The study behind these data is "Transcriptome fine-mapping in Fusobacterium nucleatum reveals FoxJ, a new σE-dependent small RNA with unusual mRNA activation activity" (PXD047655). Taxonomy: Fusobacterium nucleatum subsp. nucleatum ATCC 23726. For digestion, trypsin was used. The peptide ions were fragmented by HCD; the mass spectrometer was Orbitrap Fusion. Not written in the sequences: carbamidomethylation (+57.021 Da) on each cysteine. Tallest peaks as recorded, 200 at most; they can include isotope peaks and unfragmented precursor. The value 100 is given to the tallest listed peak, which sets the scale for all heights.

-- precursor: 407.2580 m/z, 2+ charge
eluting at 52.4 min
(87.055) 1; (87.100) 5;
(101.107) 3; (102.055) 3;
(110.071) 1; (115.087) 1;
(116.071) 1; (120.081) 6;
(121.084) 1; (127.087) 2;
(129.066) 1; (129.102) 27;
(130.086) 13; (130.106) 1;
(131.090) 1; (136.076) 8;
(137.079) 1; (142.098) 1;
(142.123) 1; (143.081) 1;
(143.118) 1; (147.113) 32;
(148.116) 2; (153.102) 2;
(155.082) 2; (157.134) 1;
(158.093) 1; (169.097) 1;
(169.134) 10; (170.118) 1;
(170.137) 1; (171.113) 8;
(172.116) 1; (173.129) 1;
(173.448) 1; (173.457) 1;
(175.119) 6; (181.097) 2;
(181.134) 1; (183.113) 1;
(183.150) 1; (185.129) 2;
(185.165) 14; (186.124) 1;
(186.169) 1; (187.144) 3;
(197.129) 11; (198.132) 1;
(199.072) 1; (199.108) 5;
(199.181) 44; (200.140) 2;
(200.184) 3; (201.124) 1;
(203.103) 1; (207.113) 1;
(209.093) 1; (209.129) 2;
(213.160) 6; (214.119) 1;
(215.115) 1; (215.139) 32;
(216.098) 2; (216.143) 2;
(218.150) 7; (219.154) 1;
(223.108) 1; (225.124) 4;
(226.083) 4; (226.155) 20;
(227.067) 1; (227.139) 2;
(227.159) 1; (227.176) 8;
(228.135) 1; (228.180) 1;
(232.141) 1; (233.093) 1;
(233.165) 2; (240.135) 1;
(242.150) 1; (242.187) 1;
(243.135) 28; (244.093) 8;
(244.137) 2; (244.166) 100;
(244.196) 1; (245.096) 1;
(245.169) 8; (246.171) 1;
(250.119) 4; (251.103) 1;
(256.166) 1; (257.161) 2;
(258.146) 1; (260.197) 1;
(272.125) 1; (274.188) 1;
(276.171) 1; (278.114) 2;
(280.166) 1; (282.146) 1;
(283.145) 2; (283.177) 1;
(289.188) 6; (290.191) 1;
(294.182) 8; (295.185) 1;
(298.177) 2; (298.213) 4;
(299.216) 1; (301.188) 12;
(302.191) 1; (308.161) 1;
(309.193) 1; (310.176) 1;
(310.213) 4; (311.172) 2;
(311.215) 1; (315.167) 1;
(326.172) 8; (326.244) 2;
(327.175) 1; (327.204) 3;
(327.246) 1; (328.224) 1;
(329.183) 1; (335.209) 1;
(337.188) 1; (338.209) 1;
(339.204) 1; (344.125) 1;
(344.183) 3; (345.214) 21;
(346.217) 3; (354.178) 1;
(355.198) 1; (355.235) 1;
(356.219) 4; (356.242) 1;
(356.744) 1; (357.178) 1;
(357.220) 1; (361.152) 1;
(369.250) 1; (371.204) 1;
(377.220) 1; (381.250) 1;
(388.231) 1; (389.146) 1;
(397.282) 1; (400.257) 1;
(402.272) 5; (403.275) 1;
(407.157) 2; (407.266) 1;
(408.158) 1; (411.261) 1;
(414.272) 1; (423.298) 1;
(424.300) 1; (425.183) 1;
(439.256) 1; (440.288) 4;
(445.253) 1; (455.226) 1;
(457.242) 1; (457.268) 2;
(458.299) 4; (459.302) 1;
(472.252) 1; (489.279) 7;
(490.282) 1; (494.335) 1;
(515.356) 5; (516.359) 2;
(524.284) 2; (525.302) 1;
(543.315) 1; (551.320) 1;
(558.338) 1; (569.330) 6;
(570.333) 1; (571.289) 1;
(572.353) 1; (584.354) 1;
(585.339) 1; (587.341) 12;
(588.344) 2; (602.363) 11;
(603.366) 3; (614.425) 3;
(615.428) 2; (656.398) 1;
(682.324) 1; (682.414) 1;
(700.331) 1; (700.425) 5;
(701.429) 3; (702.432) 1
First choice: IIEITPK
Assignment confidence: 99%
Calculated mass: 812.5008 Da | Bond coverage: 6 of 6 | Protein match: ABC transporter, ATP-binding protein (HMPREF0397_0640, D5RBQ5) | Location: 506-512 | Species: Fusobacterium nucleatum | Precursor neutral mass: 812.501 Da | Order taken from the database: none
Assigned peaks:
- y1, 147.113
- y2, 244.166
- y3, 345.214
- y4, 458.299
- y5, 587.341
- y6, 700.425
- b2, 227.176
- b3, 356.219
- y1-18, 129.102
- y1-17, 130.086
- y2-18, 226.155
- y2-17, 227.139
- y3-18, 327.204
- y4-18, 440.288
- y5-18, 569.330
- y6-18, 682.414
- b3-18, 338.209
- a2, 199.181
- a3, 328.224
- internal IT-28, 187.144
- internal IT-18, 197.129
- internal IT, 215.139
- internal IE-18, 225.124
- internal IE, 243.135
- internal EIT-18, 326.172
- internal EIT, 344.183
- internal IEIT, 457.268
- immonium K, 101.107
- immonium E, 102.055
- y1-18 M+1, 130.106
- y1-17 M+1, 131.090
- y1 M+1, 148.116
- internal IT-18 M+1, 198.132
- a2 M+1, 200.184
- internal IT M+1, 216.143
- y2-18 M+1, 227.159
- b2 M+1, 228.180
- internal IE M+1, 244.137
- y2 M+1, 245.169
- y2 M+2, 246.171
- internal EIT-18 M+1, 327.175
- y3 M+1, 346.217
- y4 M+1, 459.302
- y5-18 M+1, 570.333
- y5 M+1, 588.344
- y6 M+1, 701.429
- y6 M+2, 702.432
Likely interfering peptide: TPVILAAK, charge 2, m/z 406.77; its peaks: b2 199.108, y2 218.150, y3 289.188, b3 298.177, y4 402.272, b4 411.261, y5 515.356, y6 614.425